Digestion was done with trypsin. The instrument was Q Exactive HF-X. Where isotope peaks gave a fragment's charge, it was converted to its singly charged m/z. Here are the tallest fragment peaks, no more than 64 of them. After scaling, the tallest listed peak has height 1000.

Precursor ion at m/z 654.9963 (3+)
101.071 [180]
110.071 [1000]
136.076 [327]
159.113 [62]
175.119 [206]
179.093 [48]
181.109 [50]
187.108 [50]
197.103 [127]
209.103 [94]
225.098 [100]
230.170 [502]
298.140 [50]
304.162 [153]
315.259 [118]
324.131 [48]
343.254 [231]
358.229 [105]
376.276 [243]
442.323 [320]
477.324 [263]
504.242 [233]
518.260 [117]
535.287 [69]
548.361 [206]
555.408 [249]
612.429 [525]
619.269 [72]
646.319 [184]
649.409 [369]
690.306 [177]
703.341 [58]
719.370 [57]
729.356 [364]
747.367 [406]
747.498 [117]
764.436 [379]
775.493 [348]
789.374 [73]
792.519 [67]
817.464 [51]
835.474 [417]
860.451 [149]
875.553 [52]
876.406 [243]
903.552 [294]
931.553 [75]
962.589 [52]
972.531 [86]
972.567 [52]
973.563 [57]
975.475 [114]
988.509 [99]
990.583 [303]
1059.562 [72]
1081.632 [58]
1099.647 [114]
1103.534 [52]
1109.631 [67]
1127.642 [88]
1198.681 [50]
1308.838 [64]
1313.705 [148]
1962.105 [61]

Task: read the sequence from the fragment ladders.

The precursor has m/z 654.9963 and charge 3+, which gives a neutral mass of 1961.967 Da.

From a start of water plus a proton (19.018), the y ions read from the C-terminal end:
y1 175.119: +156.101 = R
y2 304.162: +129.043 = maybe E
y4 504.242: +200.080 = a gap that may be A + E (this step gives no order)
y5 619.269: +115.027 = D
y6 690.306: +71.037 = A
y7 789.374: +99.068 = V
y8 876.406: +87.032 = S
y9 975.475: +99.069 = V
y10 1103.534: +128.059 = Q
The last y ion falls 859.44 short of MH+, which corresponds to an unread stretch

In the b series, reading runs from the N-terminus and begins at a proton (1.007):
b1 358.229: +357.222 = Q with the terminal +229.16
b2 518.260: +160.031 = C(+57.02)
b3 646.319: +128.059 = Q
b4 747.367: +101.048 = T
b5 860.451: +113.084 = L/I
b6 988.509: +128.058 = Q

These steps get as far as [TMT6plex]-QC[Carbamidomethyl]QTLQVSVAD<200.080><129.043>R, leaving the gaps open. Each L may be isoleucine.

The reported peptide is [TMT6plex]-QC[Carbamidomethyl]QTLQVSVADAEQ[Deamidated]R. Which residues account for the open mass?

200.080: AE, 200.080 by calculation
129.043: Q[Deamidated], 129.043 by calculation
Total: 1961.968 Da calculated, 1961.967 Da from the precursor.

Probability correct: 99%
Labelled peaks: 175.119 is y1, 304.162 is y2, 504.242 is y4, 619.269 is y5, 690.306 is y6, 789.374 is y7, 876.406 is y8, 975.475 is y9, 1103.534 is y10, 358.229 is b1, 518.260 is b2, 646.319 is b3, 747.367 is b4, 860.451 is b5, 988.509 is b6, 729.356 is b4-H2O, 719.370 is a4, 101.071 is Q immonium, 230.170 is cleaved tag